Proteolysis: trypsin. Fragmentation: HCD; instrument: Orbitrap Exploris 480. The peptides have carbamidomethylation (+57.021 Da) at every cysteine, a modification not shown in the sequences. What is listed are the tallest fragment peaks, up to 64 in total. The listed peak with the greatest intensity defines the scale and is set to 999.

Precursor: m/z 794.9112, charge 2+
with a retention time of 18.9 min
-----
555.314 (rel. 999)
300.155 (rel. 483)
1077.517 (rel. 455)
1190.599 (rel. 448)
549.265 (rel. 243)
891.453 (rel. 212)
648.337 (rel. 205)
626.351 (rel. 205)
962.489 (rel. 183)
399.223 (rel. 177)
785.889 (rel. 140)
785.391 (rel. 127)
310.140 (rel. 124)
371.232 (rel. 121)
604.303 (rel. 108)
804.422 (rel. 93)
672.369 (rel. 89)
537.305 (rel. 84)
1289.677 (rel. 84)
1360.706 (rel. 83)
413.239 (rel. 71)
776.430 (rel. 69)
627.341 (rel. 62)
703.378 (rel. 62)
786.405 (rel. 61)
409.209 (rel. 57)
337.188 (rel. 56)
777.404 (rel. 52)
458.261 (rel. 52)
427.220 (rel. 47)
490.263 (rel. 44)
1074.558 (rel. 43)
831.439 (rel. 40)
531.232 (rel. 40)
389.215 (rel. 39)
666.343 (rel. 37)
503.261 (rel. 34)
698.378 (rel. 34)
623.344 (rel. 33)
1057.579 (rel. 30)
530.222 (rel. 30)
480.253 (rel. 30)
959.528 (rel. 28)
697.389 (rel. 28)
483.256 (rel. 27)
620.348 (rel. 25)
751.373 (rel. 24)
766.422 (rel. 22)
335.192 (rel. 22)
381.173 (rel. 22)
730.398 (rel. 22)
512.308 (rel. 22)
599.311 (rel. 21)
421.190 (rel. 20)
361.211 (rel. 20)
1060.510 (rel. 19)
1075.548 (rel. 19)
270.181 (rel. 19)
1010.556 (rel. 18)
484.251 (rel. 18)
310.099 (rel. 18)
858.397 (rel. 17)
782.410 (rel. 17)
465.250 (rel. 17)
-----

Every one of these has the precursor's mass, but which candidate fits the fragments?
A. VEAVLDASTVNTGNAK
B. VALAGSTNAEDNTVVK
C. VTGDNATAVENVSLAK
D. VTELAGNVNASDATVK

Pick A, VEAVLDASTVNTGNAK. The b and y ions that match come to 16 for A, 1 for B, 1 for C and 1 for D.

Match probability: 99%
Ions assigned: 389.215 (y4), 490.263 (y5 +T), 604.303 (y6 +N), 703.378 (y7 +V), 804.422 (y8 +T), 891.453 (y9 +S), 962.489 (y10 +A), 1077.517 (y11 +D), 1190.599 (y12 +L), 1289.677 (y13 +V), 1360.706 (y14 +A), 300.155 (b3 +VEA), 399.223 (b4 +V), 512.308 (b5 +L), 627.341 (b6 +D), 698.378 (b7 +A), 371.232 (a4), 786.405 (prec-NH3^2), 413.239 (int. EAVL)